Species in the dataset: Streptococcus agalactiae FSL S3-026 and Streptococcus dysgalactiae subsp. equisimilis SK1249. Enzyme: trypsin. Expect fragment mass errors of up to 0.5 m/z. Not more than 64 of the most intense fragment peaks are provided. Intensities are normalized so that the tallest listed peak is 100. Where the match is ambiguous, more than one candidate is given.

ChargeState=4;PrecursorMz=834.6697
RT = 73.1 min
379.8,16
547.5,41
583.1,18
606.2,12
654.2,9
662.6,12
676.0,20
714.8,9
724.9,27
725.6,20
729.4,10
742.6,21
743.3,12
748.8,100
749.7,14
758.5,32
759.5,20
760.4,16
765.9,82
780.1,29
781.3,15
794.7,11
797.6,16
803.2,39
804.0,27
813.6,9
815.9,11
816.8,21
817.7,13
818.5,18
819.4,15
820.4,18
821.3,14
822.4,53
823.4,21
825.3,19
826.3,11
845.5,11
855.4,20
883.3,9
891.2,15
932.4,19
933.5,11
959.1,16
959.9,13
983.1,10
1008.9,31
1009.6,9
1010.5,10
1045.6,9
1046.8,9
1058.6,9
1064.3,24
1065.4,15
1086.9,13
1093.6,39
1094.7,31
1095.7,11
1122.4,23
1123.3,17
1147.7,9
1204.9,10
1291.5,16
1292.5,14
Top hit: QQSVSLDYWLKPSFVTYEAPYTNGVSEVK
Confidence: possible, 60%
Alternative assignments: anything else (possible, 40%)
Annotated peaks: {"y10(2+)": 547.5, "b7": 758.5, "b7 M+1": 759.5, "y19(2+)": 1058.6, "y10": 1093.6, "y10 M+1": 1094.7, "b19(2+)": 1122.4}